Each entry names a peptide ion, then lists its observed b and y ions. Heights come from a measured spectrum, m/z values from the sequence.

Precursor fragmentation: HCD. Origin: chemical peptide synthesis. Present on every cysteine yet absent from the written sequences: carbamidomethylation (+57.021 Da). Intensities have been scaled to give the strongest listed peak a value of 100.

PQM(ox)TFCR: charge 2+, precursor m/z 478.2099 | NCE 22
productMz=730.301, i=100, assignment=y5
productMz=226.119, i=74, assignment=b2
productMz=429.683, i=45, assignment=y6^2+
productMz=583.266, i=32, assignment=y4
productMz=858.360, i=28, assignment=y6
productMz=373.154, i=20, assignment=b3
productMz=482.218, i=13, assignment=y3
productMz=175.119, i=9, assignment=y1
productMz=335.150, i=8, assignment=y2
productMz=474.202, i=5, assignment=b4
productMz=621.270, i=4, assignment=b5

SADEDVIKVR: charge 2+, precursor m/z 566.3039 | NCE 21
productMz=487.269, i=100, assignment=y8^2+
productMz=515.366, i=50, assignment=y4
productMz=429.756, i=45, assignment=y7^2+
productMz=729.462, i=40, assignment=y6
productMz=973.531, i=39, assignment=y8
productMz=614.435, i=32, assignment=y5
productMz=402.282, i=31, assignment=y3
productMz=274.103, i=27, assignment=b3
productMz=518.173, i=26, assignment=b5
productMz=159.076, i=24, assignment=b2
productMz=175.119, i=23, assignment=y1
productMz=617.241, i=23, assignment=b6
productMz=522.788, i=20, assignment=y9^2+
productMz=274.187, i=19, assignment=y2
productMz=858.504, i=18, assignment=y7
productMz=403.146, i=16, assignment=b4
productMz=957.489, i=13, assignment=b9
productMz=730.325, i=11, assignment=b7
productMz=365.235, i=4, assignment=y6^2+

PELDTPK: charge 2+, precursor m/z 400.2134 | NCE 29
productMz=702.367, i=100, assignment=y6
productMz=573.324, i=85, assignment=y5
productMz=244.166, i=62, assignment=y2
productMz=227.103, i=56, assignment=b2
productMz=345.213, i=34, assignment=y3
productMz=455.214, i=27, assignment=b4
productMz=147.113, i=19, assignment=y1
productMz=460.240, i=15, assignment=y4
productMz=340.187, i=9, assignment=b3
productMz=556.261, i=8, assignment=b5

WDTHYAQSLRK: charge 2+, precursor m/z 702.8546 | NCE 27
productMz=552.301, i=100, assignment=y9^2+
productMz=865.489, i=48, assignment=y7
productMz=501.778, i=24, assignment=y8^2+
productMz=629.802, i=21, assignment=b10^2+
productMz=609.815, i=18, assignment=y10^2+
productMz=540.220, i=16, assignment=b4
productMz=631.389, i=14, assignment=y5
productMz=503.330, i=10, assignment=y4
productMz=1002.548, i=9, assignment=y8
productMz=302.114, i=6, assignment=b2
productMz=902.379, i=5, assignment=b7
productMz=774.321, i=3, assignment=b6
productMz=303.214, i=2, assignment=y2
productMz=403.161, i=2, assignment=b3
productMz=1103.596, i=2, assignment=y9
productMz=416.298, i=2, assignment=y3
productMz=1218.623, i=1, assignment=y10

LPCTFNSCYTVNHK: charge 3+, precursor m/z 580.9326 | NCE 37
productMz=598.331, i=100, assignment=y5
productMz=398.215, i=70, assignment=y3
productMz=761.394, i=66, assignment=y6
productMz=284.172, i=62, assignment=y2
productMz=497.283, i=47, assignment=y4
productMz=147.113, i=30, assignment=y1
productMz=733.334, i=29, assignment=b6
productMz=472.222, i=26, assignment=b4
productMz=619.291, i=23, assignment=b5
productMz=211.144, i=16, assignment=b2
productMz=371.175, i=15, assignment=b3
productMz=921.425, i=15, assignment=y7
productMz=1008.457, i=14, assignment=y8
productMz=1122.500, i=11, assignment=y9
productMz=299.669, i=9, assignment=y5^2+
productMz=461.216, i=8, assignment=y7^2+
productMz=1269.568, i=4, assignment=y10
productMz=1370.616, i=4, assignment=y11
productMz=504.732, i=3, assignment=y8^2+
productMz=765.827, i=2, assignment=y12^2+
productMz=980.396, i=2, assignment=b8

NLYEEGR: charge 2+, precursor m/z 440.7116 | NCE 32
productMz=653.289, i=100, assignment=y5
productMz=490.226, i=36, assignment=y4
productMz=361.183, i=18, assignment=y3
productMz=232.140, i=16, assignment=y2
productMz=228.134, i=11, assignment=b2
productMz=175.119, i=7, assignment=y1
productMz=391.198, i=4, assignment=b3
productMz=766.373, i=4, assignment=y6
productMz=327.148, i=2, assignment=y5^2+
productMz=383.690, i=1, assignment=y6^2+

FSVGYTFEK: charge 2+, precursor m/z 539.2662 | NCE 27
productMz=744.356, i=100, assignment=y6
productMz=843.425, i=84, assignment=y7
productMz=930.457, i=48, assignment=y8
productMz=235.108, i=45, assignment=b2
productMz=687.335, i=15, assignment=y5
productMz=524.271, i=12, assignment=y4
productMz=422.216, i=10, assignment=y7^2+
productMz=423.224, i=7, assignment=y3
productMz=147.113, i=5, assignment=y1
productMz=276.155, i=4, assignment=y2
productMz=391.198, i=2, assignment=b4
productMz=334.176, i=1, assignment=b3
productMz=465.732, i=1, assignment=y8^2+
productMz=344.171, i=1, assignment=y5^2+
productMz=554.261, i=1, assignment=b5
productMz=655.309, i=1, assignment=b6
productMz=372.682, i=1, assignment=y6^2+
productMz=802.377, i=1, assignment=b7

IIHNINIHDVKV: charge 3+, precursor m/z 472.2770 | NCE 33
productMz=246.181, i=100, assignment=y2
productMz=594.828, i=64, assignment=y10^2+
productMz=118.086, i=56, assignment=y1
productMz=597.336, i=52, assignment=y5
productMz=364.234, i=44, assignment=b3
productMz=478.277, i=43, assignment=b4
productMz=535.791, i=41, assignment=b9^2+
productMz=705.404, i=41, assignment=b6
productMz=345.250, i=39, assignment=y3
productMz=460.277, i=34, assignment=y4
productMz=824.462, i=31, assignment=y7
productMz=1051.589, i=30, assignment=y9
productMz=299.171, i=24, assignment=y5^2+
productMz=591.361, i=23, assignment=b5
productMz=227.175, i=20, assignment=b2
productMz=818.488, i=19, assignment=b7
productMz=937.547, i=16, assignment=y8
productMz=526.298, i=13, assignment=y9^2+
productMz=585.325, i=10, assignment=b10^2+

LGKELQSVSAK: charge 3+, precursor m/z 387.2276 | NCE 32
productMz=305.182, i=100, assignment=y3
productMz=491.282, i=72, assignment=y5
productMz=147.113, i=61, assignment=y1
productMz=861.468, i=43, assignment=y8
productMz=218.150, i=36, assignment=y2
productMz=428.250, i=33, assignment=b4
productMz=523.796, i=29, assignment=y10^2+
productMz=732.425, i=27, assignment=y7
productMz=404.250, i=26, assignment=y4
productMz=619.341, i=24, assignment=y6
productMz=495.285, i=12, assignment=y9^2+
productMz=541.334, i=11, assignment=b5
productMz=171.113, i=9, assignment=b2
productMz=756.425, i=5, assignment=b7
productMz=299.208, i=4, assignment=b3

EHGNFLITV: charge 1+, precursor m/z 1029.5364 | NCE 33
productMz=698.326, i=100, assignment=b6
productMz=585.242, i=70, assignment=b5
productMz=267.109, i=57, assignment=b2
productMz=438.173, i=35, assignment=b4
productMz=324.130, i=26, assignment=b3
productMz=811.410, i=23, assignment=b7

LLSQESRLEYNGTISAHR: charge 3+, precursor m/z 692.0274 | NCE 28
productMz=924.453, i=100, assignment=y16^2+
productMz=227.175, i=17, assignment=b2
productMz=752.387, i=16, assignment=y13^2+
productMz=175.119, i=14, assignment=y1
productMz=880.937, i=14, assignment=y15^2+
productMz=816.908, i=13, assignment=y14^2+
productMz=741.400, i=12, assignment=y7
productMz=980.995, i=11, assignment=y17^2+
productMz=470.247, i=10, assignment=y4
productMz=855.443, i=8, assignment=y8
productMz=1219.632, i=6, assignment=b10

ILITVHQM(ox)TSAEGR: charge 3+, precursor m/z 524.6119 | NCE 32
productMz=673.330, i=100, assignment=y12^2+
productMz=516.730, i=53, assignment=y9^2+
productMz=616.788, i=43, assignment=y11^2+
productMz=227.175, i=34, assignment=b2
productMz=729.872, i=30, assignment=y13^2+
productMz=566.264, i=19, assignment=y10^2+
productMz=895.394, i=17, assignment=y8
productMz=232.140, i=13, assignment=y2
productMz=1032.453, i=12, assignment=y9
productMz=620.300, i=9, assignment=y6
productMz=767.335, i=9, assignment=y7
productMz=519.252, i=6, assignment=y5
productMz=175.119, i=2, assignment=y1
productMz=432.220, i=2, assignment=y4
productMz=448.201, i=2, assignment=y8^2+
productMz=1131.521, i=2, assignment=y10
productMz=361.183, i=2, assignment=y3
productMz=340.259, i=1, assignment=b3
productMz=1232.569, i=1, assignment=y11